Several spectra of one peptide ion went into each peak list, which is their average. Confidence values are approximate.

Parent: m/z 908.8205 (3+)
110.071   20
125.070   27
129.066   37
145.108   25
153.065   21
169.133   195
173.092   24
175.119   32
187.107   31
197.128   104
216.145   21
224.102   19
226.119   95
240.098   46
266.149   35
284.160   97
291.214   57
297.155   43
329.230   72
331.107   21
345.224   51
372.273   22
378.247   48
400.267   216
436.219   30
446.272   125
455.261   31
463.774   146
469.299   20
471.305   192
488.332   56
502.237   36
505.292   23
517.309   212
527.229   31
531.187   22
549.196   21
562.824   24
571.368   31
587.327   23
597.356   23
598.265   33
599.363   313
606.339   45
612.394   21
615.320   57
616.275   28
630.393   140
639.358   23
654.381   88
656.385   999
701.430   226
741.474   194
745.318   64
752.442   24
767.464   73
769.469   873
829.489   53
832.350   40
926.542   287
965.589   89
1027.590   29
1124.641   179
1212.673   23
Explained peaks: 145.11 -> whole tag, 169.13 -> PV-CO internal, 173.09 -> TA internal, 175.12 -> y1, 187.11 -> VS internal, 197.13 -> PV internal, 216.15 -> b1, 226.12 -> PQ internal, 266.15 -> PVS-H2O internal, 284.16 -> PVS internal, 297.16 -> PQA internal, 329.23 -> b2, 345.22 -> y3, 372.27 -> a3, 400.27 -> b3, 446.27 -> y4, 455.26 -> y9-NH3(2+), 463.77 -> y9(2+), 471.31 -> b4, 505.29 -> y10-H2O(2+), 517.31 -> y5, 562.82 -> y11(2+), 571.37 -> a5, 599.36 -> b5, 606.34 -> y12(2+), 616.28 -> PVSC(cam)TA internal, 630.39 -> y6, 639.36 -> b6-NH3, 656.39 -> b6, 701.43 -> y7, 741.47 -> a7, 752.44 -> b7-NH3, 769.47 -> b7, 829.49 -> y8, 926.54 -> y9, 965.59 -> b9, 1027.59 -> y10, 1124.64 -> y11
Top hit: (itraq4)-ALAAQGLPVSC(cam)TAESPTPQALATGIR
Estimated probability: 99%
Mods: an iTRAQ 4-plex tag on the N-terminus and carbamidomethylation on C11; Monoisotopic mass: 2723.4398 Da; Matched intensity: 85%

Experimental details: Taxonomy: Plasmodium falciparum. Which fragmentation method? HCD.